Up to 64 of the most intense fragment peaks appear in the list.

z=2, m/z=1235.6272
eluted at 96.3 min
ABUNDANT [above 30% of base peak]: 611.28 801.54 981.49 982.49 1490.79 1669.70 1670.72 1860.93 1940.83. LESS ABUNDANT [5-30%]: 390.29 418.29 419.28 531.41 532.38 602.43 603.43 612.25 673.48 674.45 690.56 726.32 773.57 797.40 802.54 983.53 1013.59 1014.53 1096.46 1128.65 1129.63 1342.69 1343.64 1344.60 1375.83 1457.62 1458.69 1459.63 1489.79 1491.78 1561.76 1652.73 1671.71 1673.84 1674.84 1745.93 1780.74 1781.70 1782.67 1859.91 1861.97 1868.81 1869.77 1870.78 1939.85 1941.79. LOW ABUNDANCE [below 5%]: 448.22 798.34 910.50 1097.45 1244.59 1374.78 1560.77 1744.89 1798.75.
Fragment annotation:
801.54 → b5
981.49 → y9
1669.70 → y15
611.28 → y5
802.54 → b5 M+1
1489.79 → b11
673.48 → b4
1128.65 → b8
602.43 → b3
531.41 → b2
418.29 → b1
1129.63 → b8 M+1
1013.59 → b7
1342.69 → y12
612.25 → y5 M+1
1457.62 → y13
1859.91 → b15
1014.53 → b7 M+1
1780.74 → y16-NH3
1673.84 → b13
674.45 → b4 M+1
603.43 → b3 M+1
532.38 → b2 M+1
1939.85 → y18
1868.81 → y17
1652.73 → y15-NH3
390.29 → a1
797.40 → y7
1096.46 → y10
419.28 → b1 M+1
773.57 → a5
726.32 → y6
1374.78 → b10
448.22 → y4
1097.45 → y10 M+1
910.50 → y8
1560.77 → b12
1744.89 → b14
Candidate: [+304.2071]-IIAAQPDDVFDALADYN[+0.9840]GTR (high, 90%)
Modified residues: a TMTpro tag on the N-terminus and deamidation on N17
Theoretical neutral mass: 2469.2348 Da
Precursor neutral mass: 2469.240 Da

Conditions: Sample from Streptomyces formicae. Sample conditions: material: whole-cell biomass; medium: SFM agar; time: 5 days growth. Digestion enzyme: trypsin. Instrument: Orbitrap Eclipse, CID. Fragment masses are of low resolution, good to about 0.5 m/z.